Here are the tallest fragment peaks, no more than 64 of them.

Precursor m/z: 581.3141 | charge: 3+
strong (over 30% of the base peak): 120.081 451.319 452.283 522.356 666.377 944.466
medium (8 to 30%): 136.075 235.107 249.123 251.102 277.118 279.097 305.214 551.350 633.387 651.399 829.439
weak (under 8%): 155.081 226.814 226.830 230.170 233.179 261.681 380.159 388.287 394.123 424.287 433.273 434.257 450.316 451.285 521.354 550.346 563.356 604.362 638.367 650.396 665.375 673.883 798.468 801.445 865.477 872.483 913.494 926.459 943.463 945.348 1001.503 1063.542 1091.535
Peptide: [+304.2071]-FVDYDFEAK[+304.2071] [very strong]
PTMs: a TMTpro tag on the N-terminus and a TMTpro tag on K9
Elemental formula: C70[13C]14H122N12[15N]4O23
Theoretical neutral mass: 1740.9220 Da
Precursor error: -0.9 ppm
Backbone bonds with an ion: 8 of 8
Source protein: Large ribosomal subunit protein bL17 (rplQ, Q6MJ37)
Measured neutral mass: 1740.920 Da
Peptide ends: one end was not made by the enzyme
Stretches of unproven order: none
Identified fragments:
  451.319 y1 +K[+304.2071]
  522.356 y2 +A
  261.681 y2(2+)
  651.399 y3 +E
  798.468 y4 +F
  913.494 y5 +D
  452.283 b1 +[+304.2071]-F
  551.350 b2 +V
  666.377 b3 +D
  829.439 b4 +Y
  944.466 b5 +D
  1091.535 b6 +F
  633.387 y3-H2O
  926.459 b5-H2O
  424.287 a1
  801.445 a4
  1063.542 a6
  249.123 FE-CO internal
  251.102 DY-CO internal
  277.118 FE internal
  279.097 DY internal
  394.123 DYD internal
  120.081 immonium F
  136.075 immonium Y
  305.214 cleaved tag

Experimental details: Proteins were cut into peptides with trypsin. Instrument used: Orbitrap Fusion Lumos.